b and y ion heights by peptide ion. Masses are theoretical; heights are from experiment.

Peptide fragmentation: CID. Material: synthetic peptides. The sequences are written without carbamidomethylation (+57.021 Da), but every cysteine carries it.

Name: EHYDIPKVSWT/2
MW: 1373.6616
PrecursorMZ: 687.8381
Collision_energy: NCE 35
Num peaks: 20
267.109 14 b2
306.145 6 y2
393.177 2 y3
430.172 13 b3
492.245 2 y4
535.269 2 b9^2+
545.199 12 b4
554.787 1 y9^2+
620.340 4 y5
623.317 10 y10^2+
628.309 28 b10^2+
658.283 51 b5
717.393 100 y6
755.336 2 b6
830.477 15 y7
883.431 2 b7
945.504 21 y8
982.499 5 b8
1069.531 6 b9
1108.567 35 y9

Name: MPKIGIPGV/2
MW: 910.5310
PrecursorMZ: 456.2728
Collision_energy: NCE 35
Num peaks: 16
175.108 1 y2
229.101 2 b2
272.160 83 y3
357.195 3 b3
369.223 2 b7^2+
385.245 3 y4
390.753 32 y8^2+
397.733 6 b8^2+
442.266 2 y5
470.280 3 b4
527.301 3 b5
555.350 2 y6
640.385 100 b6
683.445 9 y7
780.498 37 y8
794.459 2 b8

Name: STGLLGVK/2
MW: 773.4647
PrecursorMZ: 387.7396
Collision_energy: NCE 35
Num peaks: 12
147.113 5 y1
189.087 32 b2
246.181 2 y2
303.203 8 y3
344.224 5 y7^2+
359.193 7 b4
416.287 7 y4
472.277 4 b5
529.371 4 y5
586.392 100 y6
628.366 4 b7
687.440 2 y7

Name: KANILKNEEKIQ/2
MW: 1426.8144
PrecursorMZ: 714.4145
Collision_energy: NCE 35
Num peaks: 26
260.160 4 y2
314.182 1 b3
388.255 4 y3
427.266 5 b4
444.743 3 y7^2+
501.285 7 y8^2+
517.298 5 y4
520.790 1 b9^2+
540.350 10 b5
584.838 32 b10^2+
614.848 7 y10^2+
641.380 100 b11^2+
646.341 3 y5
650.367 22 y11^2+
668.445 10 b6
760.384 10 y6
782.488 2 b7
888.479 11 y7
911.531 6 b8
1001.563 10 y8
1040.573 10 b9
1114.647 2 y9
1168.668 12 b10
1228.690 2 y10
1281.753 7 b11
1299.727 2 y11

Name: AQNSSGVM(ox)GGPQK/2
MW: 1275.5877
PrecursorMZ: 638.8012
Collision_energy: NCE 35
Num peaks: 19
200.103 16 b2
314.146 24 b3
372.224 33 y3
401.178 20 b4
429.246 38 y4
438.716 7 y9^2+
486.267 96 y5
488.210 11 b5
539.253 36 y11^2+
603.283 38 y12^2+
633.302 40 y6
732.371 20 y7
789.392 100 y8
791.335 31 b8
876.424 89 y9
905.378 9 b10
963.456 87 y10
1077.499 89 y11
1130.490 36 b12

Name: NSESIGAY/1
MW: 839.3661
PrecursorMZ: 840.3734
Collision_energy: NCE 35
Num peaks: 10
310.140 2 y3
331.125 5 b3
418.157 4 b4
423.224 11 y4
510.256 17 y5
531.241 19 b5
588.262 14 b6
639.298 8 y6
659.299 100 b7
726.330 3 y7

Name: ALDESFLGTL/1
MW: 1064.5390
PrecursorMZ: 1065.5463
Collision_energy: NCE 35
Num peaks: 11
403.255 3 y4
429.198 5 b4
516.230 16 b5
550.324 13 y5
637.356 7 y6
663.298 52 b6
766.398 5 y7
776.383 93 b7
833.404 38 b8
881.425 7 y8
934.452 100 b9

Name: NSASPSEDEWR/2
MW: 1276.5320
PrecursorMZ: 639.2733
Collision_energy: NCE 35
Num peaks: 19
202.082 11 b2
273.119 15 b3
360.151 28 b4
361.198 10 y2
459.701 9 y7^2+
490.241 3 y3
503.217 8 y8^2+
538.736 4 y9^2+
582.252 5 y10^2+
605.268 5 y4
673.279 1 b7
734.310 2 y5
788.306 1 b8
821.342 3 y6
917.348 3 b9
918.395 100 y7
1005.427 49 y8
1076.464 16 y9
1103.428 1 b10

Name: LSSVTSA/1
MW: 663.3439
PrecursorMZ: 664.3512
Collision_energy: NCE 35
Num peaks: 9
201.123 9 b2
278.135 17 y3
288.155 15 b3
377.203 15 y4
387.224 47 b4
464.235 30 y5
488.271 85 b5
551.267 8 y6
575.304 100 b6

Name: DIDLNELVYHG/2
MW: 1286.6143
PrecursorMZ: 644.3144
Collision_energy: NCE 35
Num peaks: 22
213.098 7 y2
229.118 14 b2
344.145 28 b3
359.182 3 y6^2+
376.162 32 y3
416.203 1 y7^2+
457.229 18 b4
472.745 1 y8^2+
475.230 100 y4
530.259 8 y9^2+
571.272 18 b5
586.801 7 y10^2+
588.314 31 y5
606.798 53 b10^2+
700.315 19 b6
717.357 20 y6
813.399 64 b7
831.400 56 y7
912.467 25 b8
944.484 16 y8
1059.510 74 y9
1075.531 6 b9